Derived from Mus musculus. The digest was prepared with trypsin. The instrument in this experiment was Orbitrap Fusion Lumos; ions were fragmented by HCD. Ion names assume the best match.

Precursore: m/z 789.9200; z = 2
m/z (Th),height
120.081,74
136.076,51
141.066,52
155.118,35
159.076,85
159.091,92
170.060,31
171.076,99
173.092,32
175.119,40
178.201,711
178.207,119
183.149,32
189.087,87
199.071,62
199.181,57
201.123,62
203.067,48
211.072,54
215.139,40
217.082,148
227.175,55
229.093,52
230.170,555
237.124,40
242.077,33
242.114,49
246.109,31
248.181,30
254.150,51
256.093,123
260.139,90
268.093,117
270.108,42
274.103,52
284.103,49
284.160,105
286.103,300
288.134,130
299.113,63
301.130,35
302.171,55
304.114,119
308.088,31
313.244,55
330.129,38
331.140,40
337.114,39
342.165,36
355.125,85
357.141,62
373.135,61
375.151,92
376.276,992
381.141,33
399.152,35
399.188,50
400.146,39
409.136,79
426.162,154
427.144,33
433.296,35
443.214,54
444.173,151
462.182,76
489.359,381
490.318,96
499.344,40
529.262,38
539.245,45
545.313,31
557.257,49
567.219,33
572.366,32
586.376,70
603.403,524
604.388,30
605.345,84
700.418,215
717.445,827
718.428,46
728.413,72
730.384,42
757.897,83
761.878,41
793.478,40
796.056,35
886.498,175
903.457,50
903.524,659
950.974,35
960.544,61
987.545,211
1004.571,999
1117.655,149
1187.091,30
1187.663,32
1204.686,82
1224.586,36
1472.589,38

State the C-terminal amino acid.
K (lysine).

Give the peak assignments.
y1 +K[TMT6plex]: 376.276
y2 +L: 489.359
y3 +N: 603.403
y4 +N: 717.445
y5 +W: 903.524
y6 +T: 1004.571
y7 +I: 1117.655
y8 +S: 1204.686
b2 +AS: 159.076
b3 +D: 274.103
b4 +T: 375.151
b5 +S: 462.182
y3-NH3: 586.376
y4-NH3: 700.418
y5-NH3: 886.498
y6-NH3: 987.545
y8-NH3: 1187.663
b2-H2O: 141.066
b3-H2O: 256.093
b4-H2O: 357.141
b5-H2O: 444.173
b6-H2O: 557.257
a3: 246.109
int(TS-H2O): 171.076
int(TS): 189.087
int(DT-H2O): 199.071
int(SI): 201.123
int(SD): 203.067
int(IT): 215.139
int(DT): 217.082
int(NN): 229.093
int(TW-CO): 260.139
int(TSI-H2O): 284.160
int(SDT-H2O): 286.103
int(TW): 288.134
int(WN): 301.130
int(TSI): 302.171
int(SDT): 304.114
imm. W: 159.091
cleaved tag: 230.170

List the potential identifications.
ASDTSITWNNLK[TMT6plex]
How sure: 99%
Lower-ranked matches: none found